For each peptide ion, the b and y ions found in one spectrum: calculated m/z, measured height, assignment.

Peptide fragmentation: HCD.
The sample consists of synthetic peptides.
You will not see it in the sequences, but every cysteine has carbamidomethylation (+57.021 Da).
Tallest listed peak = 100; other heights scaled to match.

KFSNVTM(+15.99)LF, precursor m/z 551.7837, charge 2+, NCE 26
166.086 63 "y1"
276.171 2 "b2"
279.170 39 "y2"
339.184 3 "b6^2"
363.203 1 "b3"
412.702 22 "b7^2"
426.206 8 "y3"
469.244 8 "b8^2"
477.246 3 "b4"
527.253 14 "y4"
576.314 23 "b5"
626.322 2 "y5"
677.362 14 "b6"
824.397 100 "b7"
937.481 75 "b8"

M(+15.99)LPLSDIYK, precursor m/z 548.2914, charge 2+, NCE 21
261.127 46 "b2"
418.232 17 "y7^2"
625.319 2 "y5"
738.403 2 "y6"
835.456 100 "y7"

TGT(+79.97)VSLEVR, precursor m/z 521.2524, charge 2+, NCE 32
159.076 11 "b2"
175.119 6 "y1"
274.187 16 "y2"
340.090 9 "b3"
351.711 1 "y6^2"
403.230 12 "y3"
516.314 16 "y4"
603.346 100 "y5"
702.414 25 "y6"
940.450 1 "y8"

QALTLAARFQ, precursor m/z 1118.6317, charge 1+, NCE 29
147.076 3 "y1"
200.103 6 "b2"
294.145 17 "y2"
313.187 10 "b3"
414.235 31 "b4"
450.246 12 "y3"
521.283 12 "y4"
527.319 16 "b5"
592.320 11 "y5"
598.356 20 "b6"
669.393 11 "b7"
705.404 13 "y6"
806.452 9 "y7"
825.494 100 "b8"
919.536 6 "y8"
972.562 71 "b9"
990.573 86 "y9"

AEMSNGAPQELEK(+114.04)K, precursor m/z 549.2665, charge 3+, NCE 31
147.113 7 "y1"
201.087 52 "b2"
316.192 2 "y4^2"
332.127 4 "b3"
389.251 22 "y2"
419.159 3 "b4"
493.269 100 "y7^2"
518.293 18 "y3"
528.788 4 "y8^2"
533.202 1 "b5"
557.299 3 "y9^2"
590.224 9 "b6"
614.320 5 "y10^2"
631.377 27 "y4"
657.836 9 "y11^2"
661.261 7 "b7"
723.356 10 "y12^2"
758.314 1 "b8"
760.420 31 "y5"
888.479 11 "y6"
985.531 83 "y7"
1056.568 4 "y8"
1113.590 6 "y9"
1227.633 2 "y10"

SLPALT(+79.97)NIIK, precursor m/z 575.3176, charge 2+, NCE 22
147.113 3 "y1"
201.123 6 "b2"
475.260 100 "y8^2"
852.459 1 "y7"
949.512 15 "y8"

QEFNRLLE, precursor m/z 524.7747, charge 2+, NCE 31
148.060 36 "y1"
258.108 12 "b2"
261.145 19 "y2"
451.248 12 "b7^2"
530.330 15 "y4"
644.373 48 "y5"
675.321 5 "b5"
788.405 16 "b6"
791.441 100 "y6"
920.484 21 "y7"

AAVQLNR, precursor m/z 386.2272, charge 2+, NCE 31
143.081 26 "b2"
175.119 37 "y1"
242.150 10 "b3"
265.656 2 "y4^2"
289.162 15 "y2"
315.190 4 "y5^2"
402.246 60 "y3"
530.305 100 "y4"
629.373 58 "y5"
700.410 10 "y6"

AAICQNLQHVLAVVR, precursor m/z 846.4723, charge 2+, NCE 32
143.081 7 "b2"
175.119 54 "y1"
256.166 28 "b3"
274.187 39 "y2"
373.256 32 "y3"
416.196 12 "b4"
444.293 51 "y4"
544.255 8 "b5"
557.377 74 "y5"
574.849 9 "y10^2"
638.878 12 "y11^2"
656.445 47 "y6"
658.298 17 "b6"
660.348 7 "b12^2"
718.893 83 "y12^2"
771.382 18 "b7"
775.435 56 "y13^2"
793.504 100 "y7"
810.954 7 "y14^2"
899.440 7 "b8"
921.563 83 "y8"
1034.647 41 "y9"
1036.499 14 "b9"
1135.568 22 "b10"
1148.690 56 "y10"
1248.652 19 "b11"
1276.748 43 "y11"
1319.689 12 "b12"
1418.757 11 "b13"
1436.779 36 "y12"

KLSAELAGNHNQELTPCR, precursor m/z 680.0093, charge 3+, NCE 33
175.119 44 "y1"
242.186 24 "b2"
432.202 92 "y3"
509.243 8 "y8^2"
511.275 16 "b10^2"
533.250 48 "y4"
568.296 14 "b11^2"
577.772 18 "y9^2"
634.794 10 "y10^2"
646.334 42 "y5"
663.304 18 "y11^2"
696.847 18 "b13^2"
698.823 42 "y12^2"
753.389 12 "b14^2"
755.365 38 "y13^2"
775.377 54 "y6"
819.886 12 "y14^2"
855.405 30 "y15^2"
884.484 22 "b9"
898.921 100 "y16^2"
903.435 56 "y7"
955.463 46 "y17^2"
1017.478 62 "y8"
1154.537 22 "y9"
1325.602 20 "y11"
1396.639 22 "y12"